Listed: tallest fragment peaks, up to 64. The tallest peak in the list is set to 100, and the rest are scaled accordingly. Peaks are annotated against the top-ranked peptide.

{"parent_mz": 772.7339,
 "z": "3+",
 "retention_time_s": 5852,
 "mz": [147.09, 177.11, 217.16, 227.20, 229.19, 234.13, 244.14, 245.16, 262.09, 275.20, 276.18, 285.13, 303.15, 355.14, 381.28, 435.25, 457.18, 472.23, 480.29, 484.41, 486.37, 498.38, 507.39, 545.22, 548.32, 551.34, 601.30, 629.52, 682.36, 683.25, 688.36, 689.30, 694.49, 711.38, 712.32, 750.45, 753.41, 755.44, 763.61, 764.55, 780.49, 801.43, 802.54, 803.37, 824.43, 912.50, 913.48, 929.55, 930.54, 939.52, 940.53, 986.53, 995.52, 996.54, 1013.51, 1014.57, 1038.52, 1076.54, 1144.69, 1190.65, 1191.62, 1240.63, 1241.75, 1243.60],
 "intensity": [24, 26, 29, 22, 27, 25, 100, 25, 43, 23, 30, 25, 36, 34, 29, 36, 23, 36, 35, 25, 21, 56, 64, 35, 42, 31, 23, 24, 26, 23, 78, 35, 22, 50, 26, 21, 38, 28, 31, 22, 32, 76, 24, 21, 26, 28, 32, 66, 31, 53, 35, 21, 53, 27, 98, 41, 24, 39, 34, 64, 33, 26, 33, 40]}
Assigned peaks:
* 147.09 = y1
* 244.14 = y2
* 472.23 = y4
* 601.30 = y5
* 688.36 = y6
* 801.43 = y7
* 929.55 = y8
* 1076.54 = y9
* 1190.65 = y10
* 435.25 = b4
* 548.32 = b5
* 711.38 = b6
* 912.50 = b8
* 457.18 = b8++
* 1013.51 = b9
* 507.39 = b9++
* 1240.63 = b11
* 694.49 = b12++
* 227.20 = y2-NH3
* 995.52 = b9-H2O
* 689.30 = y6 iso1
* 712.32 = b6 iso1
* 802.54 = y7 iso1
* 930.54 = y8 iso1
* 996.54 = b9-H2O iso1
* 1014.57 = b9 iso1
* 1191.62 = y10 iso1
Rank 1: [Acetyl]-AALHLYSNTLNFQISEVEPK - 40%

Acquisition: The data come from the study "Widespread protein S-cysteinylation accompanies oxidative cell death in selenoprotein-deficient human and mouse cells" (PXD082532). Species in the dataset: Homo sapiens and Mus musculus. Sample details: extract: in-gel tryptic digest. The proteins had been digested by trypsin. Spectra were recorded on Orbitrap Fusion Lumos using HCD fragmentation. Expect fragment mass errors of up to 0.5 m/z.